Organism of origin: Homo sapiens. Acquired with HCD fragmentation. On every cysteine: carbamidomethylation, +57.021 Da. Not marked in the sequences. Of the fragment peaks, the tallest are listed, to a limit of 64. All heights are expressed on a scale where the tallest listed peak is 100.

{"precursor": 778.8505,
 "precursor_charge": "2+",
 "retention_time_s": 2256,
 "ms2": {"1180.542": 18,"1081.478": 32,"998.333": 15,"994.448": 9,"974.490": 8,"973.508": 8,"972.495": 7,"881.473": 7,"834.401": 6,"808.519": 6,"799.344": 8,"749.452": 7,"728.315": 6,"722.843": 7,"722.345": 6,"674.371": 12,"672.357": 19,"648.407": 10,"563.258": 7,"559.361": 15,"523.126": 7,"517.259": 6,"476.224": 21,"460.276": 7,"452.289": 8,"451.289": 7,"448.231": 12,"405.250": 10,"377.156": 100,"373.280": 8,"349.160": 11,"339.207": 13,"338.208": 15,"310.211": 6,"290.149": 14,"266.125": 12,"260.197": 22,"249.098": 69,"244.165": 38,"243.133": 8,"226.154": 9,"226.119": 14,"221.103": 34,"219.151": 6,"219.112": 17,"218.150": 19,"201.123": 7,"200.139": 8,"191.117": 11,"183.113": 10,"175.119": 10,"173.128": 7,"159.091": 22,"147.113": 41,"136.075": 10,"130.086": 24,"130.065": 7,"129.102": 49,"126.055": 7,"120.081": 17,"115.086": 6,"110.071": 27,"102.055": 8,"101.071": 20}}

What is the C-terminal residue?
That is lysine (K).

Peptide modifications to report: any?
Yes. On the peptide: cyclisation to pyroglutamate on the N-terminus.

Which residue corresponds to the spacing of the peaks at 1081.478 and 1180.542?
The gap is 99.064, which matches valine (V), residue mass 99.068.

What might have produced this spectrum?
[Gln->pyro-Glu]-QHQVSCCDWLLK (99%)

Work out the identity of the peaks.
101.071 is imm. Q, 110.071 is imm. H, 129.102 is y1-H2O, 130.086 is y1-NH3, 147.113 is y1, 159.091 is imm. W, 221.103 is a2, 249.098 is b2, 260.197 is y2, 266.125 is internal-HQ, 349.160 is a3, 373.280 is y3, 377.156 is b3, 448.231 is a4, 476.224 is b4, 523.126 is internal-SCCD, 559.361 is y4, 563.258 is b5, 994.448 is y7, 1081.478 is y8, 1180.542 is y9

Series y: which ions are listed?
y1, y2, y3, y4, y7, y8 and y9.